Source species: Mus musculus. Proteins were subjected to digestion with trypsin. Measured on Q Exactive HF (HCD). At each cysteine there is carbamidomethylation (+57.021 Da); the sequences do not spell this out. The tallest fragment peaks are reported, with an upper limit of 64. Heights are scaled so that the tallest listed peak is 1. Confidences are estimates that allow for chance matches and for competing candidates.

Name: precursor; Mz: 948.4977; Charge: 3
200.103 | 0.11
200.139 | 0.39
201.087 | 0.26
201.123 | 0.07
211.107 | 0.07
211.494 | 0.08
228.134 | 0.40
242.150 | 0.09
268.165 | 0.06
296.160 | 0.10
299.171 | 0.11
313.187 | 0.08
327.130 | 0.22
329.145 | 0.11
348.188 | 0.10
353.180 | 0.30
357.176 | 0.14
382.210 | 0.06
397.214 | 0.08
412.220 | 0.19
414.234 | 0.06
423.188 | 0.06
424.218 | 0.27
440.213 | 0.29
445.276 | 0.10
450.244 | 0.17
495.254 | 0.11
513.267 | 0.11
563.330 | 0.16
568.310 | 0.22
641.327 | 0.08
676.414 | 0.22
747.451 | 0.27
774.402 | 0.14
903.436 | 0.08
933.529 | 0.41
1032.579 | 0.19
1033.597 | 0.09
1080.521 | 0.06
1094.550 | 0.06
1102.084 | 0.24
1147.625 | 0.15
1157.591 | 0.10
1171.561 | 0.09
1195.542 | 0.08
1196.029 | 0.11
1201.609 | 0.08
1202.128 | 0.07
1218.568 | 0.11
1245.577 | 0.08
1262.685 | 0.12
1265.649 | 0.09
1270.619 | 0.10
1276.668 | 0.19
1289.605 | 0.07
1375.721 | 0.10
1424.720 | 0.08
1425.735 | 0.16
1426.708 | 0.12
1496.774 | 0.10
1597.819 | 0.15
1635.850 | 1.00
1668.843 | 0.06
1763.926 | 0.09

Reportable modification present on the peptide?
No modifications to list.

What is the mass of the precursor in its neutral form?
Neutral mass: 2842.471 Da; formula: (m/z − 1.00728) × 3.

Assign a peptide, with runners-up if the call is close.
1) EALGAAQPDNLKPYVEDVWALLFQR: 0.99

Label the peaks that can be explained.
[(200.103, "int AQ"), (200.139, "int NL-CO"), (201.087, "b2"), (228.134, "int NL"), (242.150, "int ALG"), (296.160, "b3-H2O"), (313.187, "int ALGA"), (327.130, "int PDN"), (353.180, "b4-H2O"), (424.218, "b5-H2O"), (440.213, "int PDNL"), (450.244, "y3"), (495.254, "b6-H2O"), (513.267, "b6"), (563.330, "y4"), (568.310, "int PDNLK"), (641.327, "b7"), (676.414, "y5"), (747.451, "y6"), (933.529, "y7"), (1080.521, "b11"), (1102.084, "y18(2+)"), (1147.625, "y9"), (1157.591, "y19-NH3(2+)"), (1265.649, "y22(2+)"), (1276.668, "y10"), (1375.721, "y11"), (1635.850, "y13"), (1763.926, "y14")]

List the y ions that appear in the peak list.
y3, y4, y5, y6, y7, y9, y10, y11, y13, y14, y18 and y22.

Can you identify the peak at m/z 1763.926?
Identity of m/z 1763.926: y14 - the last 14 residues (KPYVEDVWALLFQR), charge 1+.